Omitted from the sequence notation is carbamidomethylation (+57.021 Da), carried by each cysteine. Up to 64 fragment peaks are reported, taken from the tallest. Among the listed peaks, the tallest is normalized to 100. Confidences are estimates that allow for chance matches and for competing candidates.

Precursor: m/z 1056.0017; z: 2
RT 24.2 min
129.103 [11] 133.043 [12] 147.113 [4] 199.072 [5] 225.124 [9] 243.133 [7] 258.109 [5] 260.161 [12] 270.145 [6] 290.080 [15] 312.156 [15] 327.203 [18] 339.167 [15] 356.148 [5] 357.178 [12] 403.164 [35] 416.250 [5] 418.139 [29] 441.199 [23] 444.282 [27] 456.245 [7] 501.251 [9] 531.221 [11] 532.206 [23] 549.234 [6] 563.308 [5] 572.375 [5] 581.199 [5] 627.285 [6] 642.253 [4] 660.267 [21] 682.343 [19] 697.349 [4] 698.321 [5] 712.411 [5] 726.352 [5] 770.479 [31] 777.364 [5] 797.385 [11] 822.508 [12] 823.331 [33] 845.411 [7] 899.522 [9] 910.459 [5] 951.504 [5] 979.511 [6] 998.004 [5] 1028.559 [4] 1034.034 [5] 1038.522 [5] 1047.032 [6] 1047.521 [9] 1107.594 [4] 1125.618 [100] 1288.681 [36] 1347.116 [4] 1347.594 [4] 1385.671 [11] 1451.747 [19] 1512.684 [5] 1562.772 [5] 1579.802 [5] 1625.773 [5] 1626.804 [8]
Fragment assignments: y1 +K = 147.113 | y4 +PTV = 444.282 | y5 +K = 572.375 | y7 +PT = 770.479 | y8 +E = 899.522 | y9 +E = 1028.559 | y10 +P = 1125.618 | y10(2+) = 563.308 | y11 +Y = 1288.681 | y12 +Y = 1451.747 | y13 +Q = 1579.802 | b2 +(+42.01)-SI = 243.133 | b3 +C = 403.164 | b4 +E = 532.206 | b5 +Q = 660.267 | b6 +Y = 823.331 | y1-H2O = 129.103 | y10-H2O = 1107.594 | y13-NH3 = 1562.772 | b2-H2O = 225.124 | b5-H2O = 642.253 | internal EQ = 258.109 | internal CE = 290.080 | internal PTK = 327.203 | internal PEE = 356.148 | internal CEQ = 418.139 | internal EPTK = 456.245 | internal ICEQ = 531.221 | internal CEQY = 581.199 | internal PEEPTK = 682.343 | imm. C(cam) = 133.043
Candidate sequences: {"(+42.01)-SICEQYYPEEPTKPTVK": "99%"}
Calculated mass: 2109.9929 Da
Precursor error: -1.9 ppm
Intensity explained: 68%
Cleavages seen: 12 of 16
Protein match: 4-aminobutyrate aminotransferase (UGA1, P17649)
Position in protein: 2-18
Observed mass: 2109.989 Da

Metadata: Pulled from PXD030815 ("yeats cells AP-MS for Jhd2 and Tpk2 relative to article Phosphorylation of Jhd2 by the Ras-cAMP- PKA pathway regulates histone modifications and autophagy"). The sample originates from Saccharomyces cerevisiae. Experimental condition: material: affinity-purified protein complexes from cell lysate; medium: YPD rich medium; time: grown to OD600 1.0; extract: anti-FLAG or IgG bead affinity purification, on-bead trypsin digest. Protein digestion was performed with trypsin. Run on Q Exactive HF, fragmented with HCD.